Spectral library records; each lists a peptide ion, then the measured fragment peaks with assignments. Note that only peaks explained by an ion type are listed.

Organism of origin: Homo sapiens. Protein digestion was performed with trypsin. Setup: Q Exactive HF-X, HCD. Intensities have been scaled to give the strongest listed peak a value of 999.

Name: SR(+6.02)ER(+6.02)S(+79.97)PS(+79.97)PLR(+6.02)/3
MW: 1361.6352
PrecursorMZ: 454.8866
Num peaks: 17
233.135 57 b2-NH3
250.162 33 b2
271.166 191 b4²⁺
305.677 934 b5-H3PO4²⁺
328.168 45 y5²⁺
354.206 46 b6-H3PO4²⁺
354.665 243 b5²⁺
374.250 39 y3-NH3
379.202 38 b3
391.277 522 y3
422.228 999 precursor-H3PO4³⁺
437.703 415 b7-H3PO4²⁺
460.300 62 y4-H3PO4
542.771 34 b9-H3PO4²⁺
557.352 497 y5-H3PO4
610.348 33 b5-H3PO4
655.329 32 y5
Est. probability: 99%